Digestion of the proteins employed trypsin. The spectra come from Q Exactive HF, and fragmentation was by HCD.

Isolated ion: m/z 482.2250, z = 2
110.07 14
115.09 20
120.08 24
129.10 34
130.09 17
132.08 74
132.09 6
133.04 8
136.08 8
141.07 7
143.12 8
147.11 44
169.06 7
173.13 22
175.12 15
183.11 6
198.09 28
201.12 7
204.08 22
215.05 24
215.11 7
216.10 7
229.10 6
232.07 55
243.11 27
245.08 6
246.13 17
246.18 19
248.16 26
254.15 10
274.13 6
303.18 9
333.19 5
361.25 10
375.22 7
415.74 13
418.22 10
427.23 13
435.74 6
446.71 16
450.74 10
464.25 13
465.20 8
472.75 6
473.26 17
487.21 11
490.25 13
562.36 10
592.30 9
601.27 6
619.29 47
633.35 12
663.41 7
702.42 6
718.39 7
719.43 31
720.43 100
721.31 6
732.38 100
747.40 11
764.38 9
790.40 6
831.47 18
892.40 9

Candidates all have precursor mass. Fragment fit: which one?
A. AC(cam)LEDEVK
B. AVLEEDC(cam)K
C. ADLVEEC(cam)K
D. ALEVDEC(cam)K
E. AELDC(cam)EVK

AC(cam)LEDEVK, candidate A. b and y ions matched to peaks: 9 for A, 3 for B, 3 for C, 3 for D and 5 for E.

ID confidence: almost certain, 99%
Assignments:
* 129.10 = y1-H2O
* 130.09 = y1-NH3
* 133.04 = immonium C(cam)
* 147.11 = y1
* 204.08 = a2
* 232.07 = b2
* 246.18 = y2
* 375.22 = y3
* 446.71 = y7^2+
* 487.21 = LEDE internal
* 490.25 = y4
* 619.29 = y5
* 732.38 = y6
* 892.40 = y7